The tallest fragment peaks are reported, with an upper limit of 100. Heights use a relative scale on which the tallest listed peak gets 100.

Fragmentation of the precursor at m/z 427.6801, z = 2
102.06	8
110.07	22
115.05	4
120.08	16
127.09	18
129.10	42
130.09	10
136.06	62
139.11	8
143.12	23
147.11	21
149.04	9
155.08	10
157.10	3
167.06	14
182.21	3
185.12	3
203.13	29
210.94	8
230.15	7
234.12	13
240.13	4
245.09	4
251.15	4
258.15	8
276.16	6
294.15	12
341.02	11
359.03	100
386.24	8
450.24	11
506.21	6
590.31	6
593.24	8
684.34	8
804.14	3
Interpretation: NFSDDEK (85%); or something else (15%)
Modifications: none
Error: +0.3 ppm
Bond coverage: 4 of 6
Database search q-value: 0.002
Neutral mass: 853.346 Da
Annotated peaks: 102.06: imm(E) | 120.08: imm(F) | 129.10: y1-H2O | 130.09: y1-NH3 | 147.11: y1 | 234.12: a2 | 245.09: b2-NH3 | 258.15: y2-H2O | 276.16: y2 | 506.21: y4 | 593.24: y5

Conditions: This sample is of Bacillus subtilis subsp. subtilis str. 168 origin. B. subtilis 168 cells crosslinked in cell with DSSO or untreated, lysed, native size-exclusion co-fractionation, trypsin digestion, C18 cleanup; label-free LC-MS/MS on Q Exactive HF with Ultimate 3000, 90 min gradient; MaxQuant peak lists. Sample conditions: strain: 168. enzyme=trypsin.